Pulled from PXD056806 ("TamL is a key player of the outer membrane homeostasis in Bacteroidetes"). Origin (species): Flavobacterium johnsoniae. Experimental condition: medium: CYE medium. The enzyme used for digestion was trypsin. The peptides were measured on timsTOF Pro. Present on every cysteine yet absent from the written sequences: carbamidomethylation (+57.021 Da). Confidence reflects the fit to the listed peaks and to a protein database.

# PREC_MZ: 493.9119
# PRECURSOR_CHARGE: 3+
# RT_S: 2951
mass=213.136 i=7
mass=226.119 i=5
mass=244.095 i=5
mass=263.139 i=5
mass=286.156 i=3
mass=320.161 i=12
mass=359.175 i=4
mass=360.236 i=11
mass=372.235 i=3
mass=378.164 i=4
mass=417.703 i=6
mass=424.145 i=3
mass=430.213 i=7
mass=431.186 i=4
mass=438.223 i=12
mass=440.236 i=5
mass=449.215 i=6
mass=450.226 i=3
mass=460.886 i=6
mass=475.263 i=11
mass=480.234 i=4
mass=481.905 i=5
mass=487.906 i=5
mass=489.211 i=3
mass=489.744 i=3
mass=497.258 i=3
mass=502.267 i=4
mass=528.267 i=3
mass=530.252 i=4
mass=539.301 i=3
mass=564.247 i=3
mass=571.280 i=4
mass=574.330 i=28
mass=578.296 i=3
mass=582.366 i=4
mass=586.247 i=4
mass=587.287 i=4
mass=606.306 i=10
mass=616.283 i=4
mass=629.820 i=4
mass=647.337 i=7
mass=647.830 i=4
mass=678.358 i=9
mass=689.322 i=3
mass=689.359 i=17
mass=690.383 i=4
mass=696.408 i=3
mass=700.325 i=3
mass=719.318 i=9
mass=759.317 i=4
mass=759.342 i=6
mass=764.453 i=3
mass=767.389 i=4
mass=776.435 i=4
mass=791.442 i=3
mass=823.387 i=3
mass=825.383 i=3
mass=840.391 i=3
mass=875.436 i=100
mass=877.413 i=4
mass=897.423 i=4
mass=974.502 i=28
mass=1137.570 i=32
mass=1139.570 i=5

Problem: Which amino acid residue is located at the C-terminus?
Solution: R (arginine).

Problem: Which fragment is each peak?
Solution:
mz,ion
244.095,b3
263.139,int. VY
286.156,int. VW
320.161,int. GVY
360.236,y3
438.223,y7^2+
475.263,y4
487.906,precursor-H2O^3+
564.247,int. YVWD
574.330,y5
587.287,b6-H2O
647.337,y11^2+
689.359,y6
875.436,y7
974.502,y8
1137.570,y9

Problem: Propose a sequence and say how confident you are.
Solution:
1) GEGVYVWDVDGKR (0.99)

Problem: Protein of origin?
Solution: ornithine aminotransferase (SAMN05444388_102187, A0A1M5IPP0), residues 37 to 49.

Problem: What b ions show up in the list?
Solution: b3.